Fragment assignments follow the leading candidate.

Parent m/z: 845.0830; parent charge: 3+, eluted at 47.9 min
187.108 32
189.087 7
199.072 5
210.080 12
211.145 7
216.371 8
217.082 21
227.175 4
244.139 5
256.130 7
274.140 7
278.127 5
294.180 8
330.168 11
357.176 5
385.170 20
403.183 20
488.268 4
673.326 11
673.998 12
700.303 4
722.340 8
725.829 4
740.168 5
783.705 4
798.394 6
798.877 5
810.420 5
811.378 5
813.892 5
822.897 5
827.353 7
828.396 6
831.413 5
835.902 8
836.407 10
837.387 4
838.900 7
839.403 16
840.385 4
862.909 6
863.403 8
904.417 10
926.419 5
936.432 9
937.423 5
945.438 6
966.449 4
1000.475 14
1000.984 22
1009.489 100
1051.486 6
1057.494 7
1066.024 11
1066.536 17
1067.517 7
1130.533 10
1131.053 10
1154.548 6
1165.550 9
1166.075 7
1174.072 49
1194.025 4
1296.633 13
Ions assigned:
  278.127 y2 +CR
  810.420 y6
  1296.633 y10
  838.900 y13 2+ +HQD
  904.417 y14 2+ +M
  1009.489 y16 2+ +PI
  1066.024 y17 2+ +L
  1130.533 y18 2+ +E
  1174.072 y19 2+ +S
  187.108 b2 +SV
  274.140 b3 +S
  403.183 b4 +E
  1000.475 y16-H2O 2+
  1000.984 y16-NH3 2+
  1165.550 y19-NH3 2+
  256.130 b3-H2O
  385.170 b4-H2O
  839.403 prec-NH3 3+
  189.087 internal SE-CO
  199.072 internal SE-H2O
  211.145 internal LP
  217.082 internal SE
  330.168 internal SEL
What it could be:
* SVSELPIMHQDW[Oxidation]LNGKEFKCR, probability 80%
* SVSELPIMH[Oxidation]QDWLNGKEFKCR, probability 5%
The site of the modification is ambiguous.
Measured neutral mass: 2532.227 Da

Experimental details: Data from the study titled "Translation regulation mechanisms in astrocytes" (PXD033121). The analysed material came from Mus musculus. Cleavage enzyme: trypsin. Run on Q Exactive HF, fragmented with HCD.